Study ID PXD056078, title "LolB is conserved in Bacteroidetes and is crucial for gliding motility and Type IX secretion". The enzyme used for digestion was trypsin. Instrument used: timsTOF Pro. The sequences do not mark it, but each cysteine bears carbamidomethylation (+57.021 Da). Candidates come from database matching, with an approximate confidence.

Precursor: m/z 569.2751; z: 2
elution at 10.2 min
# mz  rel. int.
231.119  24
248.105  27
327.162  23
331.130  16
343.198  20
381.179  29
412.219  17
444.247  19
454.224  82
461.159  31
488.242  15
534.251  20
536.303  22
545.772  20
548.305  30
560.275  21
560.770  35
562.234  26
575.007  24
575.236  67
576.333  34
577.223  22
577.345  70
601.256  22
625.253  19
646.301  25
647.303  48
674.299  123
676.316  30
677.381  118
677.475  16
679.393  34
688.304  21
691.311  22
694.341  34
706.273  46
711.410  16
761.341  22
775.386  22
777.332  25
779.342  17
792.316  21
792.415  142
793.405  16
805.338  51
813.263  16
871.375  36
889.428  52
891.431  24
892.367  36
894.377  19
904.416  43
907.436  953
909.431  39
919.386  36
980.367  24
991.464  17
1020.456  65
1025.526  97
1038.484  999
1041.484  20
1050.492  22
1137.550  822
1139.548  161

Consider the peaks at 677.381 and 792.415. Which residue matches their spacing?
The difference is 115.034, which corresponds to aspartate (D), residue mass 115.027.

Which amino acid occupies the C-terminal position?
K, lysine.

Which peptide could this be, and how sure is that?
VMDDTKDVSK
Confidence in the match: almost certain, 99%

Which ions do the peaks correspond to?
{"231.119": "b2", "343.198": "int KDV", "444.247": "int TKDV", "454.224": "y8^2+", "560.275": "precursor-H2O^2+", "560.770": "precursor-NH3^2+", "576.333": "y5", "677.381": "y6", "775.386": "y7-NH3", "792.415": "y7", "805.338": "b7", "889.428": "y8-H2O", "904.416": "b8", "907.436": "y8", "1020.456": "y9-H2O", "1038.484": "y9", "1137.550": "precursor"}

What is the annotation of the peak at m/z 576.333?
Peak m/z 576.333 -> y5: the last 5 residues (KDVSK), charge 1+.

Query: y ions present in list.
y5, y6, y7, y8 and y9.

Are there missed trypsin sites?
The number of missed sites is 1: after K6.